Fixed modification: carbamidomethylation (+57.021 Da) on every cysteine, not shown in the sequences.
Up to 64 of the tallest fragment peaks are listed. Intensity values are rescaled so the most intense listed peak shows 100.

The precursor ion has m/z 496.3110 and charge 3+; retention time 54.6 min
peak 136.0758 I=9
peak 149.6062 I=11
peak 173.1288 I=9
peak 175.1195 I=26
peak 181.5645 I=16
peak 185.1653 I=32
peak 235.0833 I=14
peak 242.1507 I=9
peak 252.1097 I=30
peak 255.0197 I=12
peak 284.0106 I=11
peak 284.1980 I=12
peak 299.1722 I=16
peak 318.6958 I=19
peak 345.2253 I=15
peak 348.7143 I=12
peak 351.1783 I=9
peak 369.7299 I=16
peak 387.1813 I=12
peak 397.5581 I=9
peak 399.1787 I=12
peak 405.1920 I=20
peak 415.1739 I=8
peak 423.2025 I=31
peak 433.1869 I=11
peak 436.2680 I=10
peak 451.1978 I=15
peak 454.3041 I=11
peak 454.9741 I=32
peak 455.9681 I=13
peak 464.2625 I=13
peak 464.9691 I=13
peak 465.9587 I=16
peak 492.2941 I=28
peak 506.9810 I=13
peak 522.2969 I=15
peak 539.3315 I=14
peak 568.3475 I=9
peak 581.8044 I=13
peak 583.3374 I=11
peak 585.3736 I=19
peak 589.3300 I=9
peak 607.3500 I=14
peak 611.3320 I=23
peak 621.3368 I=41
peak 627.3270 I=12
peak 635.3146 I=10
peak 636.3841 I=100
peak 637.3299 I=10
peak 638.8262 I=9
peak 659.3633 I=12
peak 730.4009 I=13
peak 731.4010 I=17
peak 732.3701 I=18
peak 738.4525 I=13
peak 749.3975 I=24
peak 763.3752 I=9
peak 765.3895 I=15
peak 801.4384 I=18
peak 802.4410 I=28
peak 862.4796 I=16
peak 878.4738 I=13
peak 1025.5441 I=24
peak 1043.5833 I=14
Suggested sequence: IK[Acetyl]GINK[Acetyl]IPPK[Acetyl]PR
Probability: 0.80
Could also be: other (0.20)
Observed mass: 1485.911 Da
Peak assignments:
- y1, 175.1195
- b2, 284.1980
- y5++, 318.6958
- b6++, 369.7299
- b4, 454.3041
- y4, 539.3315
- b5, 568.3475
- y5, 636.3841
- b6, 738.4525

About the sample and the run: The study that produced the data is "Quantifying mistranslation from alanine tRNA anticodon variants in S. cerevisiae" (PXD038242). The sample comes from Saccharomyces cerevisiae. Recorded for this sample: material: cells; medium: medium lacking leucine and uracil. Digestion was done with trypsin. Instrument: Orbitrap Eclipse, HCD.